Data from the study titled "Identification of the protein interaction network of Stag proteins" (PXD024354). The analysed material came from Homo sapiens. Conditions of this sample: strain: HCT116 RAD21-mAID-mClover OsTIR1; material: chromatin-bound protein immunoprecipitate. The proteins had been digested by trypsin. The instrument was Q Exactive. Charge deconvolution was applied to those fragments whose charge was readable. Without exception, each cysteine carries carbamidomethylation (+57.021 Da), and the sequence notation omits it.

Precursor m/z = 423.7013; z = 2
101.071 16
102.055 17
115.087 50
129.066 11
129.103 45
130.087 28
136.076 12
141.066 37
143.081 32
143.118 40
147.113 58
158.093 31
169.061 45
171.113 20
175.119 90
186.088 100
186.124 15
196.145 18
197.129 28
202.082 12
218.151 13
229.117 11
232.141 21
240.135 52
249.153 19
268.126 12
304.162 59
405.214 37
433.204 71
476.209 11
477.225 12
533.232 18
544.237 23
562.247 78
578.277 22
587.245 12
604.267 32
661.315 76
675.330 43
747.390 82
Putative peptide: ANVEEER (confident, 99%)
Modified residues: none
Chemical formula: C33H55N11O15
Calculated monoisotopic mass: 845.3879 Da
Error: +0.2 ppm
Matched intensity: 43%
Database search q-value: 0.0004
Protein match: Large ribosomal subunit protein mL38 (MRPL38, Q96DV4)
Protein positions: 115-121
Organism: Homo sapiens
Peak assignments: y1+ at 175.119, y2+ at 304.162, y3+ at 433.204, y4+ at 562.247, y5+ at 661.315, b2+ at 186.088, y4-H2O+ at 544.237, b2-NH3+ at 169.061, b3-NH3+ at 268.126, a2+ at 158.093, int(VE) at 229.117, E immonium at 102.055